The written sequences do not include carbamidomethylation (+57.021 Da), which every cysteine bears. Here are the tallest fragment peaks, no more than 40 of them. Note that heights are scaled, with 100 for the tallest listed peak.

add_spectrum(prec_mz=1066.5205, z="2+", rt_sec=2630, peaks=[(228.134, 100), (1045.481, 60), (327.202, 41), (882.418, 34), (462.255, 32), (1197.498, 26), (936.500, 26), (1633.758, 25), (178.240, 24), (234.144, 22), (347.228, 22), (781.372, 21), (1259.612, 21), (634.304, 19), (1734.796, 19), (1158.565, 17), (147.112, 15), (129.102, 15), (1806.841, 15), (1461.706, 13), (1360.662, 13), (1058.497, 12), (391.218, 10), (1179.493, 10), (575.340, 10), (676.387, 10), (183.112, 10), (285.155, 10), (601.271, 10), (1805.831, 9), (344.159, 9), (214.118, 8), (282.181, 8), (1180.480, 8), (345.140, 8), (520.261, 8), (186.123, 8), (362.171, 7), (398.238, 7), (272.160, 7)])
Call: LNVATGDTTTIYTFNETE(+14.02)K
Estimated probability: 0.90
Other candidates: none
Formula: C93H146N22O35; Precursor error: -2.6 ppm; Explained intensity: 67%; Bonds covered: 15 of 18; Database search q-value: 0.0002; Residues whose order the peaks leave open: L1-N2, G6-D7, T17-E18
Matched peaks: 228.134 b2; 1045.481 y8; 327.202 b3; 882.418 y7; 1633.758 y14; 781.372 y6; 1259.612 y10; 634.304 y5; 1734.796 y15; 1158.565 y9; 147.112 y1; 129.102 y1-H2O; 1806.841 y16+i; 1461.706 y12; 1360.662 y11; 391.218 y3; 285.155 internal NVA; 1805.831 y16; 214.118 internal NV; 345.140 internal NET; 520.261 y4; 186.123 internal NV-CO; 398.238 b4; 272.160 y2-H2O

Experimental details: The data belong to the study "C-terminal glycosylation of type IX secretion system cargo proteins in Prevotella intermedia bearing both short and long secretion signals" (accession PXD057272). The sample was obtained from Prevotella intermedia ATCC 25611 = DSM 20706. Recorded for this sample: strain: ATCC 25611; medium: brain-heart infusion and tryptic soy broth with hemin, vitamin K and cysteine; time: 24 h growth. Proteins were cut into peptides with trypsin. Instrument: Orbitrap Fusion Lumos, HCD.